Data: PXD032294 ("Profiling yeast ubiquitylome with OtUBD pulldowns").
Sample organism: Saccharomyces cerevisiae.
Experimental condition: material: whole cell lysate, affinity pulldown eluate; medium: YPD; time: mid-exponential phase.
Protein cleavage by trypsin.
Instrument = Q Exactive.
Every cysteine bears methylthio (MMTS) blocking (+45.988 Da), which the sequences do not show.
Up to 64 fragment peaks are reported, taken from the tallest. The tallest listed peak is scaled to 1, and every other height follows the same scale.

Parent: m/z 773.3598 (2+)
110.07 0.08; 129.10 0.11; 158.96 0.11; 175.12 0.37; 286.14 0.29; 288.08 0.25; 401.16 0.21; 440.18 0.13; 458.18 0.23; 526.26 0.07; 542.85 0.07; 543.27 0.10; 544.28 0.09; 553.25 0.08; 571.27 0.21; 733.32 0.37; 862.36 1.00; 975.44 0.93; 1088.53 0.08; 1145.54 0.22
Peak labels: 175.12 [y1]; 286.14 [b3]; 288.08 [int. GDD]; 401.16 [b4]; 440.18 [b5-H2O]; 458.18 [b5]; 553.25 [b6-H2O]; 571.27 [b6]; 733.32 [y6]; 862.36 [y7]; 975.44 [y8]; 1088.53 [y9]; 1145.54 [y10]
Matches:
1. LGDDGLIENNNTDR (prob. 0.99)
Mods: none | Elemental formula: C61H100N20O27 | Calculated monoisotopic mass: 1544.7067 Da | Precursor error: -1.1 ppm | Matched intensity: 87% | From protein: Vacuolar protein sorting/targeting protein VPS10 (PEP1, P32319) | Order not fixed by the main ion series: L1-D3, N9-D13